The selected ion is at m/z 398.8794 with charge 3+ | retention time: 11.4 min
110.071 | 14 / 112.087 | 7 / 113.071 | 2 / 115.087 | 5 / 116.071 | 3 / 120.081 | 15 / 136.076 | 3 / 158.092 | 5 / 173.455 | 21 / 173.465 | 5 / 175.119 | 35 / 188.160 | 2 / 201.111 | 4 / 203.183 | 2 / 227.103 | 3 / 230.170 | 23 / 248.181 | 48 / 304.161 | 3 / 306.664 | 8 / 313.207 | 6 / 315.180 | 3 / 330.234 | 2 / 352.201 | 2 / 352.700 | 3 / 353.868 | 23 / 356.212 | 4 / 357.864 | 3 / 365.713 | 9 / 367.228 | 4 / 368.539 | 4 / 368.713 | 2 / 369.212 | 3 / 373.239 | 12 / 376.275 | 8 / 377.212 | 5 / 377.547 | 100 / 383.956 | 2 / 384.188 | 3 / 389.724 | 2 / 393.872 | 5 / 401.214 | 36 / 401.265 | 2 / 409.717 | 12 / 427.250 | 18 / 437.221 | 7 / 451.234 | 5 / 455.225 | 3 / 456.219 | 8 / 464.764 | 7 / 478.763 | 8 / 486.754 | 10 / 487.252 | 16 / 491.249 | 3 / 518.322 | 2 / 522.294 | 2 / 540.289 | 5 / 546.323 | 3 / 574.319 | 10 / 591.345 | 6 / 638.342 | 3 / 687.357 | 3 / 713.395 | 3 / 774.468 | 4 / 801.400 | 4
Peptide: [+229.1629]-M[+15.9949]NFRPER
P(correct): 0.98
Calculated mass: 1193.6178 Da | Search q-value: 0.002 | Neutral mass: 1193.616 Da
Fragment matches: imm R-NH3 at 112.087 | imm F at 120.081 | y1-NH3 at 158.092 | y1 at 175.119 | y3 2+ at 201.111 | whole tag at 230.170 | y2 at 304.161 | y5 2+ at 352.700 | prec-CH4SO 3+ at 377.547 | y3-NH3 at 384.188 | y3 at 401.214 | y6 2+ at 409.717 | b2-CH4SO at 427.250 | b2 at 491.249 | y4-NH3 at 540.289 | b3-CH4SO at 574.319 | y5-NH3 at 687.357 | y6-NH3 at 801.400

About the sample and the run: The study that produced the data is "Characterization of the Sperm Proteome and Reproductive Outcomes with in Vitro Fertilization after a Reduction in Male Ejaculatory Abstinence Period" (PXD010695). The material is from Homo sapiens. Sample conditions: material: sperm from semen; clinical group: normal. Digest: trypsin. Instrument = Orbitrap Fusion; fragmentation = HCD.